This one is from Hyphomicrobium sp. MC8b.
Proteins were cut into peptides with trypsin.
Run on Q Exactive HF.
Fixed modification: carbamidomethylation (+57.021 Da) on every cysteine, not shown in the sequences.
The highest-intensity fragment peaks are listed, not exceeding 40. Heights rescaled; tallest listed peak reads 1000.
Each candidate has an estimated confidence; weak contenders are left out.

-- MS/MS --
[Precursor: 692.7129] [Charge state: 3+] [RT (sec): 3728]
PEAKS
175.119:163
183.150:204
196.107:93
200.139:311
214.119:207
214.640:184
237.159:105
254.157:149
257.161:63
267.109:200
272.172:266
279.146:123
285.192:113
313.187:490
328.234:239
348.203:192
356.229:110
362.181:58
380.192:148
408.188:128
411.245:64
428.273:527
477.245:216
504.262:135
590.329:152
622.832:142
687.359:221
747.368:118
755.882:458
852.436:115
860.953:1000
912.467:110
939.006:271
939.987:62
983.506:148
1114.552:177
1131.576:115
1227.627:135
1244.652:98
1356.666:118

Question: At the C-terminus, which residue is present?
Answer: R (arginine).

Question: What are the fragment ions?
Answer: y1 at 175.119, b2 at 200.139, y3 2+ at 214.640, b3 at 257.161, int. HE at 267.109, y2 at 272.172, int. KGV at 285.192, a4 at 328.234, int. PIH at 348.203, b4 at 356.229, int. IHE-H2O at 362.181, int. IHE at 380.192, y3-NH3 at 411.245, y3 at 428.273, int. PIHE at 477.245, int. PIHEI at 590.329, y10 2+ at 622.832, y11 2+ at 687.359, y12-NH3 2+ at 747.368, y12 2+ at 755.882, y14-NH3 2+ at 852.436, y14 2+ at 860.953, y7-NH3 at 912.467, y16 2+ at 939.006, y8-NH3 at 983.506, y9-NH3 at 1114.552, y9 at 1131.576, y10-NH3 at 1227.627, y10 at 1244.652, y11-NH3 at 1356.666

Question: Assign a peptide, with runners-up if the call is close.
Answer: AKGVPIHEIMACILDRPR - 0.99

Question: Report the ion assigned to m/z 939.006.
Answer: m/z: 939.006 | Ion: y16 2+ | Description: the last 16 residues (GVPIHEIMACILDRPR), charge 2+

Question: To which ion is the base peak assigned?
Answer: The identity of the m/z 860.953 peak is y14 2+: the last 14 residues (PIHEIMACILDRPR), charge 2+.

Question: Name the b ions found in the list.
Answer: b2, b3 and b4.